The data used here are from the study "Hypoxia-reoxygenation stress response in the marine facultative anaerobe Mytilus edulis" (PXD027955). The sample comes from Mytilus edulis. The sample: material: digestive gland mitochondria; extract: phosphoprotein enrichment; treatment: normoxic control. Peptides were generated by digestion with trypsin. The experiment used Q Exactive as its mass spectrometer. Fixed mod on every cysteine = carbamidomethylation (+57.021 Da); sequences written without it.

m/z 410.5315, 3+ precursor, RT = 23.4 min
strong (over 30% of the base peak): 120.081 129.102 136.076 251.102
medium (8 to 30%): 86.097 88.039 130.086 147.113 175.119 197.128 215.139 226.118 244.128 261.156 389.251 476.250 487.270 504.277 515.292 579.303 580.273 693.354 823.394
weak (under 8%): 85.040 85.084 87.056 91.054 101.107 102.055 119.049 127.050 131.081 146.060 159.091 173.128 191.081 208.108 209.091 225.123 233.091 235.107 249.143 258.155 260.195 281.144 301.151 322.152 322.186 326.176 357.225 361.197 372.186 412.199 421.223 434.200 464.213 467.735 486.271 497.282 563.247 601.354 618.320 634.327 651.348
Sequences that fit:
* DYKGDFDKNK [99%]
Modifications: none
Molecular formula: C54H80N14O19
Precursor error: +0.2 ppm
Source protein: Isocitrate dehydrogenase [NADP] (MEDL_67662, A0A8S3VHW6)
Position in protein: 271-280
Species: Mytilus edulis
Order taken from the database: none
Fragment assignments: 147.11 y1, 261.16 y2, 131.08 y2^2+, 389.25 y3, 504.28 y4, 651.35 y5, 326.18 y5^2+, 823.39 y7, 412.20 y7^2+, 476.25 y8^2+, 372.19 y9^3+, 464.21 b4, 129.10 y1-H2O, 130.09 y1-NH3, 244.13 y2-NH3, 486.27 y4-H2O, 467.74 y8-NH3^2+, 88.04 a1, 251.10 a2, 301.15 internal-KGD, 87.06 N immonium, 101.11 K immonium, 120.08 F immonium, 136.08 Y immonium